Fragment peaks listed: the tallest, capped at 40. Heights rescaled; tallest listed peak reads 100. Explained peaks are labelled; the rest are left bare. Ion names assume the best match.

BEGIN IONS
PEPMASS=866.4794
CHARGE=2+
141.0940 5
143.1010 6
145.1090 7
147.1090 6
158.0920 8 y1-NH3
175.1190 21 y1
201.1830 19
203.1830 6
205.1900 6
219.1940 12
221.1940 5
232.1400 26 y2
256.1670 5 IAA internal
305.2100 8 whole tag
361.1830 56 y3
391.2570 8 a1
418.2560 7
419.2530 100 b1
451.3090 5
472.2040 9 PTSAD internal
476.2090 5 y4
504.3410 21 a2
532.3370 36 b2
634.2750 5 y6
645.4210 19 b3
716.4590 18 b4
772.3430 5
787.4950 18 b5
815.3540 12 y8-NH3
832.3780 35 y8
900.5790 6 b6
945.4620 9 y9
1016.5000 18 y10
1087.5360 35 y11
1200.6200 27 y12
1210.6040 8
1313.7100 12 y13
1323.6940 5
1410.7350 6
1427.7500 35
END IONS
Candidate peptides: {"[iTRAQ8plex]-NIIAALPTSADEGR": 0.99}
Mods: an iTRAQ 8-plex tag on the N-terminus; Chemical formula: C67[13C]7H126N21[15N]O25; Monoisotopic mass: 1730.9470 Da; Error: -1.6 ppm; Explained intensity: 79%; Cleavages seen: 11 of 13; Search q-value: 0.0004; Protein: histone deacetylase (PHATRDRAFT_50482, B7GE87); Taxon: Phaeodactylum tricornutum; Neutral mass: 1730.944 Da; Residues whose order the peaks leave open: P7-T8, S9-A10

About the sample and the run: The specimen is from Phaeodactylum tricornutum. Recorded for this sample: material: cells. For digestion, trypsin was used. The mass spectrometer was LTQ Orbitrap Velos.